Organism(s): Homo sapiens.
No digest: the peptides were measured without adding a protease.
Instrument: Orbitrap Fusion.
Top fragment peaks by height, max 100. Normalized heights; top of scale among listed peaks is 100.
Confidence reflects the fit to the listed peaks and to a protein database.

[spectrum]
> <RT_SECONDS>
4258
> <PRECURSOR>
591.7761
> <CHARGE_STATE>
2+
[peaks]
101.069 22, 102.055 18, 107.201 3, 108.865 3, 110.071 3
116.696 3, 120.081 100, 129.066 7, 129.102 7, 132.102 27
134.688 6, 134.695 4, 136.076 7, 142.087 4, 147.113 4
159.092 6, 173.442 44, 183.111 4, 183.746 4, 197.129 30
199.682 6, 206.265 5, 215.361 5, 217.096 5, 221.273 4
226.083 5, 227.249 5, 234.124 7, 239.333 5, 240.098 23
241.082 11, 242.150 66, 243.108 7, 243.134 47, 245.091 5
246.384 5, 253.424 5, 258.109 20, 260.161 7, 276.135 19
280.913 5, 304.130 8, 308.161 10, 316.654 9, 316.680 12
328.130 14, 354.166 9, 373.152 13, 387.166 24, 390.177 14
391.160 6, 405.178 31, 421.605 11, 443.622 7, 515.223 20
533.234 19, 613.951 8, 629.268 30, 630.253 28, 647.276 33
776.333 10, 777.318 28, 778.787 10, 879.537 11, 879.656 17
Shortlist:
#1 QEFQNFEQI	0.99
Calculated monoisotopic mass: 1181.5353 Da; Error: +2.0 ppm; Matched intensity: 65%; From protein: Mitofusin-1 (MFN1, Q8IWA4); Protein positions: 315-323; Residues whose order the peaks leave open: Q1-E2, F6-E7
Fragment ions: y1 at 132.102; y2 at 260.161; b2 at 258.109; b3 at 405.178; b4 at 533.234; b5 at 647.276; y2-H2O at 242.150; y2-NH3 at 243.134; b2-H2O at 240.098; b2-NH3 at 241.082; b3-H2O at 387.166; b4-H2O at 515.223; b5-H2O at 629.268; b5-NH3 at 630.253; b6-H2O at 776.333; b6-NH3 at 777.318; a1 at 101.069; QN internal at 243.108; FQ internal at 276.135; NFE-H2O internal at 373.152; FQN internal at 390.177; NFE internal at 391.160; immonium E at 102.055; immonium F at 120.081